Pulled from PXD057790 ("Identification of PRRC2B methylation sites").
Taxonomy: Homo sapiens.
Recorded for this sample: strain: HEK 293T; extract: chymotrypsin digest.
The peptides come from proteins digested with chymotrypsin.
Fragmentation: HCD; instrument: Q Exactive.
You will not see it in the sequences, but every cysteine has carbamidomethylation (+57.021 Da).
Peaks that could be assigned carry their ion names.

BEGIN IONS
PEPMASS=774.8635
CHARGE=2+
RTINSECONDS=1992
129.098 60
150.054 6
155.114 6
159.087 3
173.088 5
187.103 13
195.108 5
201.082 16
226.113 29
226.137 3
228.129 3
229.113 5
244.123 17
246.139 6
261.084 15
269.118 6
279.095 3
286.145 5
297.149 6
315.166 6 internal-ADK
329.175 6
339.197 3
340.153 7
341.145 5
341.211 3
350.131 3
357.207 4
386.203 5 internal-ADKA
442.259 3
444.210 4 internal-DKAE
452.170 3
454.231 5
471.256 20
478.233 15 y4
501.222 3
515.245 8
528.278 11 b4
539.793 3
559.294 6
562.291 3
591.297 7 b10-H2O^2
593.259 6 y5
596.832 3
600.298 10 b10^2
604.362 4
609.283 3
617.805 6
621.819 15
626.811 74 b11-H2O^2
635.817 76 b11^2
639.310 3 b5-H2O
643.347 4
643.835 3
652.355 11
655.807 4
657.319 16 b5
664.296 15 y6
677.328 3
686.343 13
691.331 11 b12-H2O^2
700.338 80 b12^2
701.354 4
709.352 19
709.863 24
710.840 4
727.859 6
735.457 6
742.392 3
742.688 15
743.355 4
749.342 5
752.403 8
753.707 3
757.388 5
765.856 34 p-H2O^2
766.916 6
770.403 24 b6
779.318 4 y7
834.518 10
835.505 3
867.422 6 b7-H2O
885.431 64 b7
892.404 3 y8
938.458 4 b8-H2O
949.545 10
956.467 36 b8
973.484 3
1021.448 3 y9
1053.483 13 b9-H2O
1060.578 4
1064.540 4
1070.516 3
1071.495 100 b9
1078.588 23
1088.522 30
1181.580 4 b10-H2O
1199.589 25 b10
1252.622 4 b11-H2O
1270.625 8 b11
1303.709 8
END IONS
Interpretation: ERLEELDADKAEM (prob. 99%)
Chemical formula: C63H105N17O26S | Calculated mass: 1547.7137 Da | Error: -0.8 ppm | Backbone bonds with an ion: 9 of 12 | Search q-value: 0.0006 | Measured neutral mass: 1547.712 Da